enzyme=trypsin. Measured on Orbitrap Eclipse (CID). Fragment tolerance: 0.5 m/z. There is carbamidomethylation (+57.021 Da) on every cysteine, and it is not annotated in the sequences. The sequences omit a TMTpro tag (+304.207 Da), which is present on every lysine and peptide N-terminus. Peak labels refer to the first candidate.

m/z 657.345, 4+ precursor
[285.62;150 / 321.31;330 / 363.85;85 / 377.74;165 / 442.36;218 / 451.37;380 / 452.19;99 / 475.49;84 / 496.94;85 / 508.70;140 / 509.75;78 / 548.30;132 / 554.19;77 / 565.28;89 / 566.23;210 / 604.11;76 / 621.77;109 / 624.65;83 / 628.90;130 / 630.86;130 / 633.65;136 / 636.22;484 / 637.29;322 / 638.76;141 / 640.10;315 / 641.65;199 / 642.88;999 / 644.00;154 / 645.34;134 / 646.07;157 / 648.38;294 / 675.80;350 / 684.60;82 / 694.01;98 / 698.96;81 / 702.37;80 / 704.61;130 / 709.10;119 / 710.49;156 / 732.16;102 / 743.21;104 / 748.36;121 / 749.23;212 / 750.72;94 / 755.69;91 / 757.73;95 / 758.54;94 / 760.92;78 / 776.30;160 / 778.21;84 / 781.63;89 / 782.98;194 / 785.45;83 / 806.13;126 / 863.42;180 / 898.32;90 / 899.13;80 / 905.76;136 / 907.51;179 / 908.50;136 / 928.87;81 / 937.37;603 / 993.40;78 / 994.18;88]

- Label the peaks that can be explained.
  806.13 y14++; 863.42 y15++ +D; 937.37 y16++ +F; 442.36 b1 +H; 321.31 b3++ +QA; 451.37 b5++ +IF; 710.49 b10++ or b16+++

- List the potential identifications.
  HQAIFDNTTSLTDEHLNPIR
Conf.: secure